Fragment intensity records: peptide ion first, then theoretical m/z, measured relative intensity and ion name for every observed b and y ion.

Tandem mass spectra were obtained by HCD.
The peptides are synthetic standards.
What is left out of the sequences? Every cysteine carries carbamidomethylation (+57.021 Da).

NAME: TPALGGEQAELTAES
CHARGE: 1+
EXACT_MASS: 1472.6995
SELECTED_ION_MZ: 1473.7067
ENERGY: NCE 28
ProductMz  Relative intensity  ion
199.108  3  b2
270.145  8  b3
383.229  11  b4
440.250  8  b5
497.272  9  b6
626.314  37  b7
754.373  51  b8
825.410  71  b9
848.400  6  y8
954.453  100  b10
1067.537  100  b11
1091.485  5  y11
1168.584  36  b12
1204.569  8  y12
1239.622  33  b13
1368.664  39  b14
1372.659  8  y14
$$$$

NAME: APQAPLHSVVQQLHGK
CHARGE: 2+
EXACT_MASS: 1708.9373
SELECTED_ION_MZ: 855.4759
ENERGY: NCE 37
ProductMz  Relative intensity  ion
147.113  14  y1
169.097  21  b2
204.134  30  y2
297.156  98  b3
341.193  100  y3
368.193  51  b4
451.248  7  b9²⁺
454.277  22  y4
465.246  8  b5
564.812  10  b11²⁺
566.815  19  y10²⁺
578.330  16  b6
582.336  12  y5
628.841  9  b12²⁺
671.883  21  y12²⁺
707.402  12  y13²⁺
710.394  19  y6
715.389  14  b7
802.421  14  b8
809.463  31  y7
819.957  14  y15²⁺
901.489  14  b9
908.531  19  y8
995.563  48  y9
1000.557  17  b10
1128.616  11  b11
1132.622  37  y10
1245.706  13  y11
1256.675  19  b12
1342.759  50  y12
1369.759  17  b13
1413.796  12  y13
$$$$

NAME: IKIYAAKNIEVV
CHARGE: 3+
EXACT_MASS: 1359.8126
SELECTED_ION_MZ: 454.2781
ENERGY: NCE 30
ProductMz  Relative intensity  ion
118.086  100  y1
217.155  30  y2
242.186  41  b2
355.270  21  b3
451.777  11  b8²⁺
508.319  16  b9²⁺
518.334  8  b4
572.840  20  b10²⁺
589.371  11  b5
622.374  4  b11²⁺
624.372  1  y11²⁺
660.408  15  b6
788.503  6  b7
902.546  5  b8
1144.672  9  b10
$$$$

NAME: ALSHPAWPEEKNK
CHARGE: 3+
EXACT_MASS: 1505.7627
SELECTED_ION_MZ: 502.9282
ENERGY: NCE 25
ProductMz  Relative intensity  ion
147.113  13  y1
185.128  20  b2
259.650  2  y4²⁺
261.156  31  y2
372.698  100  y6²⁺
382.198  10  b7²⁺
389.251  3  y3
409.219  12  b4
430.724  2  b8²⁺
465.738  6  y7²⁺
495.246  2  b9²⁺
501.256  3  y8²⁺
518.293  14  y4
549.783  44  y9²⁺
577.309  25  b6
618.312  17  y10²⁺
647.336  20  y5
661.828  87  y11²⁺
680.836  3  b12²⁺
718.370  11  y12²⁺
744.389  91  y6
763.389  39  b7
930.468  4  y7
989.484  4  b9
1001.505  2  y8
1098.558  14  y9
$$$$

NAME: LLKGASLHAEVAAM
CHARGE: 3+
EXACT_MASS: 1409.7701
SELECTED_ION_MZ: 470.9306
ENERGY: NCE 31
ProductMz  Relative intensity  ion
150.058  100  y1
221.095  22  y2
227.175  14  b2
355.270  2  b3
410.756  14  b8²⁺
412.292  2  b4
446.274  18  b9²⁺
483.329  2  b5
510.795  81  b10²⁺
560.330  49  b11²⁺
595.848  35  b12²⁺
631.367  8  b13²⁺
728.340  5  y7
820.504  2  b8
891.541  2  b9
$$$$

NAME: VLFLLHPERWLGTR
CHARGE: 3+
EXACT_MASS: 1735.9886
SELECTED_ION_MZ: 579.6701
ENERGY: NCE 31
ProductMz  Relative intensity  ion
175.119  4  y1
213.160  19  b2
333.188  1  y3
360.228  9  b3
394.730  1  y6²⁺
446.272  1  y4
459.251  1  y7²⁺
473.312  3  b4
507.778  24  y8²⁺
553.329  1  b9²⁺
576.307  33  y9²⁺
586.396  1  b5
632.352  2  y5
632.849  36  y10²⁺
689.391  34  y11²⁺
723.455  1  b6
762.925  100  y12²⁺
788.453  1  y6
819.467  16  y13²⁺
1014.548  1  y8
$$$$